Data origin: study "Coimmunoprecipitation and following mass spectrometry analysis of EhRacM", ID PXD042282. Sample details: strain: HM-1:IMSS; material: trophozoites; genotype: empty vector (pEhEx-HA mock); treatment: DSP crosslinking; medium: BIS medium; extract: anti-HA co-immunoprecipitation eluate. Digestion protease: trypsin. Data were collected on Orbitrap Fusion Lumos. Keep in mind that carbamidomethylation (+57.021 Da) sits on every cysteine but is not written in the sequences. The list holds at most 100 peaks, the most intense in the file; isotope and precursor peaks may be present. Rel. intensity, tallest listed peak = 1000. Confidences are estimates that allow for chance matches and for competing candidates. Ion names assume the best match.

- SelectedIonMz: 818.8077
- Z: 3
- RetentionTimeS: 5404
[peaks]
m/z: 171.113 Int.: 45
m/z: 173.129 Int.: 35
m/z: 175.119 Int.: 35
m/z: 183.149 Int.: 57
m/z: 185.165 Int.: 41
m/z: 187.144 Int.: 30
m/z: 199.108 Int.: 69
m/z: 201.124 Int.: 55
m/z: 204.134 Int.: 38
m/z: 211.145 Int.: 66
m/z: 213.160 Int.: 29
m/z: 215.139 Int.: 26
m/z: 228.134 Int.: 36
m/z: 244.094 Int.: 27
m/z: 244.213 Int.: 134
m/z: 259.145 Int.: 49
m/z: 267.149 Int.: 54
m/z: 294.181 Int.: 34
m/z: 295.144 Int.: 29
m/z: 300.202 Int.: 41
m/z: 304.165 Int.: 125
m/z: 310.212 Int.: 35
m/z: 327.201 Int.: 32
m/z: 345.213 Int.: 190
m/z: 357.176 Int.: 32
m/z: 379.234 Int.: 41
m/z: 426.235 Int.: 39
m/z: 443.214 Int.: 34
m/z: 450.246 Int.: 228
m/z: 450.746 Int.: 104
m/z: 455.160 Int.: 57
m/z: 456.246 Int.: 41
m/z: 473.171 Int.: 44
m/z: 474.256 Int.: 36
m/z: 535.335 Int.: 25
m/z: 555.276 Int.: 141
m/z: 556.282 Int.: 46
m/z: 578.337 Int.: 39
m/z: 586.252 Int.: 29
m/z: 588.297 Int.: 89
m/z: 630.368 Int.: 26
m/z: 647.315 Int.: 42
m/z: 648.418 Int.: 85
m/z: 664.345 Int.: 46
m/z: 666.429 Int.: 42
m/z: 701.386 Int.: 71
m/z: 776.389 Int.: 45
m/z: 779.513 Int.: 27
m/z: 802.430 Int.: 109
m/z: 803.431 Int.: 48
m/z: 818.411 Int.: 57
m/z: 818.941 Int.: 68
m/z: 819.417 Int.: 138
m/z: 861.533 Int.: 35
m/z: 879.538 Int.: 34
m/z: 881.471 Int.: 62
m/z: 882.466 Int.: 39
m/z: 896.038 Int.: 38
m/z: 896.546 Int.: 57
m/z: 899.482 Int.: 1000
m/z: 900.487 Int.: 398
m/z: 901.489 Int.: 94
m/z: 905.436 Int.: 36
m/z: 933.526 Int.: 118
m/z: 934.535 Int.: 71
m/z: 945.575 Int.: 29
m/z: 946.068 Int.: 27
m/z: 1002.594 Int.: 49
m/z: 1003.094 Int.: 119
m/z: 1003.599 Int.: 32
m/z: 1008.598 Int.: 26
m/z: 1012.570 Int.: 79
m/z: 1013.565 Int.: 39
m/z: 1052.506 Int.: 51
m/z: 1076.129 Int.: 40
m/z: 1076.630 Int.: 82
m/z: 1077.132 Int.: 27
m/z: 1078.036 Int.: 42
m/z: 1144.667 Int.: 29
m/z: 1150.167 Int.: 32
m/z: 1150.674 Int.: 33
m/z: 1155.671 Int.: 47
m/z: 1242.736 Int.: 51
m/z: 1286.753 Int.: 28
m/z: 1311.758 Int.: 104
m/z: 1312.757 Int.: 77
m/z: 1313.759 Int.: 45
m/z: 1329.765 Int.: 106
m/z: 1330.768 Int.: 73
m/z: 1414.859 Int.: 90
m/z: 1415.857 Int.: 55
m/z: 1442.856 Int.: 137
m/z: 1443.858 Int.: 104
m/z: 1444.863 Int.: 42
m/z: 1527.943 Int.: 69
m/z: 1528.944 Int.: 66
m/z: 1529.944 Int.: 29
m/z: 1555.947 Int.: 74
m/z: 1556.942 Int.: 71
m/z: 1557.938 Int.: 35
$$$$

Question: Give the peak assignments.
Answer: 899.482 y8+, 900.487 y8+ isotope, 450.246 y8++, 345.213 y3+, 555.276 int(PTINE), 1442.856 b13+, 304.165 b3+, 933.526 b8+, 802.430 y7+, 1329.765 b12+, 1443.858 b13+ isotope, 450.746 y8++ isotope, 1311.758 y12+, 901.489 y8+ 2nd isotope, 1414.859 a13+, 588.297 y5+, 1076.630 y19++ isotope, 1012.570 y9+, 1312.757 y12+ isotope, 1555.947 b14+, 1330.768 b12+ isotope, 701.386 y6+, 1556.942 b14+ isotope, 934.535 b8+ isotope, 199.108 int(PT), 1527.943 a14+, 211.145 int(PI), 1528.944 a14+ isotope, 881.471 y8-H2O+, 896.546 y16++ isotope, 183.149 int(PI-CO), 1415.857 a13+ isotope, 201.124 int(SL), 267.149 int(FF-CO), 1242.736 b11+, 1002.594 y18++, 803.431 y7+ isotope, 556.282 int(PTINE) isotope, 664.345 b6+, 171.113 int(PT-CO), 1313.759 y12+ 2nd isotope, 1444.863 b13+ 2nd isotope, 647.315 b6-NH3+, 456.246 y4-H2O+, 185.165 int(VI-CO), 1076.129 y19++, 426.235 int(PTIN), 1013.565 y9+ isotope, 896.038 y16++, 474.256 y4+, 228.134 int(IN), 310.212 int(PIV), 173.129 int(SL-CO), 1557.938 b14+ 2nd isotope, 357.176 int(INE), 327.201 y3-H2O+, 187.144 int(TI-CO), 213.160 int(VI), 945.575 y17++, 1529.944 a14+ 2nd isotope, 295.144 int(FF), 946.068 y17++ isotope, 244.094 int(NE), 1077.132 y19++ 2nd isotope, 215.139 int(TI)

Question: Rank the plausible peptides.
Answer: GVFFNVIRPIVSLIPTINEPTK (confidence 99%)

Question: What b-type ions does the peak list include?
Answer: b3, b6, b8, b11, b12, b13 and b14.